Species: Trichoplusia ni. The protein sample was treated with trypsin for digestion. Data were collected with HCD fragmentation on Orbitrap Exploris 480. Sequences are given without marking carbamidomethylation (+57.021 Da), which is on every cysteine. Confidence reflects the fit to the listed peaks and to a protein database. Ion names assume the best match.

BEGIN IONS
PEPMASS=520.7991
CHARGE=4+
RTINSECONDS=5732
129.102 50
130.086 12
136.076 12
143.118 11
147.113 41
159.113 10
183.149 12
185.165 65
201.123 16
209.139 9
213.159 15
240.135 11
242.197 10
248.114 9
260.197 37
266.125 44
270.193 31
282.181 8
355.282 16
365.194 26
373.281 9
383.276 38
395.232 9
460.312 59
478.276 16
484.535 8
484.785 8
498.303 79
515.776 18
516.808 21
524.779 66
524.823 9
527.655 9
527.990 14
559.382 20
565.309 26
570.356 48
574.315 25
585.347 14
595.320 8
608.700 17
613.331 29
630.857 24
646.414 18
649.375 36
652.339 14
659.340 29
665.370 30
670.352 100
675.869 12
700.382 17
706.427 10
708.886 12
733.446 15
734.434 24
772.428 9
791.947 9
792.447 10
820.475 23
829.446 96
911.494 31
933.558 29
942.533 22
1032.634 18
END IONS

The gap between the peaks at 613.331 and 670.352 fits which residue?
The gap is 57.021, which matches glycine (G), residue mass 57.021.

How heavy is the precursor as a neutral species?
From (m/z − 1.00728) × 4 we get 2079.167 Da.

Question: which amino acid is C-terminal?
Lysine, written K.

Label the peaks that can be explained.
[(670.35, "b6"), (498.30, "b4"), (524.78, "b10(2+)"), (185.17, "internal VL-CO"), (460.31, "y4"), (129.10, "y1-H2O"), (266.13, "internal GAH"), (147.11, "y1"), (383.28, "b3"), (260.20, "y2"), (649.38, "y13(2+)"), (270.19, "b2"), (911.49, "b9"), (665.37, "b13-H2O(2+)"), (613.33, "b5"), (933.56, "y9"), (565.31, "b11-H2O(2+)"), (365.19, "internal GAHV"), (574.32, "b11(2+)"), (734.43, "y15(2+)"), (630.86, "b12(2+)"), (820.48, "y8"), (559.38, "y5"), (646.41, "y6"), (515.78, "b10-H2O(2+)"), (1032.63, "y10"), (355.28, "a3"), (201.12, "internal LS"), (213.16, "internal VL"), (733.45, "y7"), (585.35, "y11(2+)"), (652.34, "b6-H2O"), (130.09, "y1-NH3"), (708.89, "b14-H2O(2+)"), (792.45, "y16(2+)+i"), (242.20, "a2"), (791.95, "y16(2+)"), (373.28, "y3"), (595.32, "b5-H2O")]

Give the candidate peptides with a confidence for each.
RLIDN(deam)GLGAHVLSSSVSLLK [confident, 99%]

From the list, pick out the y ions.
y1, y2, y3, y4, y5, y6, y7, y8, y9, y10, y11, y13, y15 and y16.

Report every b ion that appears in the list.
b2, b3, b4, b5, b6, b9, b10, b11 and b12.